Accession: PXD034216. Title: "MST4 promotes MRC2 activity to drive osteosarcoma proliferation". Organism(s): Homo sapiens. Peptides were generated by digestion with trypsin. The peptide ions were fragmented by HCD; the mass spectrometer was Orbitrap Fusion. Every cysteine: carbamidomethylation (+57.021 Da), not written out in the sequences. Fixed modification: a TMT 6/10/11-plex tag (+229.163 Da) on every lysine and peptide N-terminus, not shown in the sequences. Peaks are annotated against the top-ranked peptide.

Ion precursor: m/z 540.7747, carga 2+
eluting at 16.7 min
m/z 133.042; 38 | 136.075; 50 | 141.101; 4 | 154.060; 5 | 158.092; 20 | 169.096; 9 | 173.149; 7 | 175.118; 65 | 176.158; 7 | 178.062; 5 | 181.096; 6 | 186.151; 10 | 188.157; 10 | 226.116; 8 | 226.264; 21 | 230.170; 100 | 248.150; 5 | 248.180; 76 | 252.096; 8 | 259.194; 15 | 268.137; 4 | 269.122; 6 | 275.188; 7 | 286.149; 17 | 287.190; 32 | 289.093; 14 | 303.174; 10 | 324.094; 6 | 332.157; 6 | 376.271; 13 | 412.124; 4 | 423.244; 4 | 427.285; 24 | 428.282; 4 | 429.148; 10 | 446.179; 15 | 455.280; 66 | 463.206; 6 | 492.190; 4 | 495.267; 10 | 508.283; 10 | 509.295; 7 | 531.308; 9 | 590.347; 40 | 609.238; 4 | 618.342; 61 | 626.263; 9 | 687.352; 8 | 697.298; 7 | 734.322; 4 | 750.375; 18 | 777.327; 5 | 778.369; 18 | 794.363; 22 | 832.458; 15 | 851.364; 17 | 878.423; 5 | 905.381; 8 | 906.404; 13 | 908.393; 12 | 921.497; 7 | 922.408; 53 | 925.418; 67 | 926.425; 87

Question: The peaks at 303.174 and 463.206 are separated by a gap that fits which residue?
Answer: Observed difference: 160.032. Matching residue: cysteine (C) with carbamidomethylation. Residue mass: 160.031.

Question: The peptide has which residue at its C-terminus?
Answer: The residue is arginine (R).

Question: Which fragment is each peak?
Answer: immonium C(cam) 133.042; immonium Y 136.075; y1-NH3 158.092; y1 175.118; cleaved tag 230.170; a1 259.194; y2-NH3 286.149; b1 287.190; y2 303.174; int(PAY) 332.157; a3 427.285; y3-NH3 446.179; b3 455.280; y3 463.206; int(PAYC) 492.190; a4 590.347; y4-NH3 609.238; b4 618.342; y4 626.263; y5 697.298; a5 750.375; y6-NH3 777.327; b5 778.369; y6 794.363

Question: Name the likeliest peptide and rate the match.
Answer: GPAYCQR (0.99)

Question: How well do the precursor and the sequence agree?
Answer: That is an error of -3.4 ppm, since the calculated m/z is 540.7765.

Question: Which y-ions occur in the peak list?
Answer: y1, y2, y3, y4, y5 and y6.